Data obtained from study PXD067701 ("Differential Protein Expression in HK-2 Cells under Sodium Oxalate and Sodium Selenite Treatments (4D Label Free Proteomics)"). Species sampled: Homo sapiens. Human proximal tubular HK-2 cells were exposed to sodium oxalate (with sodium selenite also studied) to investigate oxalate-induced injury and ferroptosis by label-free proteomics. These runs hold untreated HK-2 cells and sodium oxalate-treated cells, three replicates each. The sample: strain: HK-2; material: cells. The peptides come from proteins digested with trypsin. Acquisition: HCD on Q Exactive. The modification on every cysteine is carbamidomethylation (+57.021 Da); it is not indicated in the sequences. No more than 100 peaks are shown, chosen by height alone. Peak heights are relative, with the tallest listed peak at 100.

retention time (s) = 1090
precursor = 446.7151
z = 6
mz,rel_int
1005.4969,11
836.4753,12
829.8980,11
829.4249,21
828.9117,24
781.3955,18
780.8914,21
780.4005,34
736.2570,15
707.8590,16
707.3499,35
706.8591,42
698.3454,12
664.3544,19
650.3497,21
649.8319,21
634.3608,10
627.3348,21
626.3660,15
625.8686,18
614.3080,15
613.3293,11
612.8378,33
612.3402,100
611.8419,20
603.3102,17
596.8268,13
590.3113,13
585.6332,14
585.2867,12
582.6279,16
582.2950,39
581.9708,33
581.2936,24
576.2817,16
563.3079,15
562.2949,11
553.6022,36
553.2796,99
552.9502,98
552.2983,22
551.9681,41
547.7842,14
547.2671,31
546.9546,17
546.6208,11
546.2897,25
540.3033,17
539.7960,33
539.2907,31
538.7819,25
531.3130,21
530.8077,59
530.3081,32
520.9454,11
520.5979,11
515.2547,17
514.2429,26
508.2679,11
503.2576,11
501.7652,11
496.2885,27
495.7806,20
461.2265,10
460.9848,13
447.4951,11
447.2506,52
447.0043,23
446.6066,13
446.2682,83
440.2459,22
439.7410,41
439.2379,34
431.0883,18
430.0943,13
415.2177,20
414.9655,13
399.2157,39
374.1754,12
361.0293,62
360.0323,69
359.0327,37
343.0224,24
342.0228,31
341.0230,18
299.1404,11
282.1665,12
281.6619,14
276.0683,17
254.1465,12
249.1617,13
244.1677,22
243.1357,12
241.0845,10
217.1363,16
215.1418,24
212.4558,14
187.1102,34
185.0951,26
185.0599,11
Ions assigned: 399.2157 is y3+ +SHR, 514.2429 is y4+ +D, 627.3348 is y5+ +L, 1005.4969 is y9+, 503.2576 is y9++, 581.2936 is y10++ +R, 649.8319 is y11++ +H, 706.8591 is y12++ +N, 780.4005 is y13++ +F, 520.5979 is y13+++, 828.9117 is y14++ +P, 552.9502 is y14+++, 614.3080 is y16+++ +PS, 736.2570 is b8+, 374.1754 is y6-NH3++, 698.3454 is y12-NH3++, 299.1404 is b4-H2O+, 553.2796 is y14+++ M+1
Proposed peptide: SASAGSCDVPSPFNHRPGSHLDSHR
How sure: fairly confident
Elemental formula: C110H167N39O38S
Error: +15.5 ppm
Explained intensity: 21%
Backbone bonds with an ion: 11 of 24
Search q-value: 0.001
Measured neutral mass: 2674.247 Da
Peptide ends: one end was not made by the enzyme
Order not shown by the fragments: S1-D8, P10-S11, P17-H20, S23-R25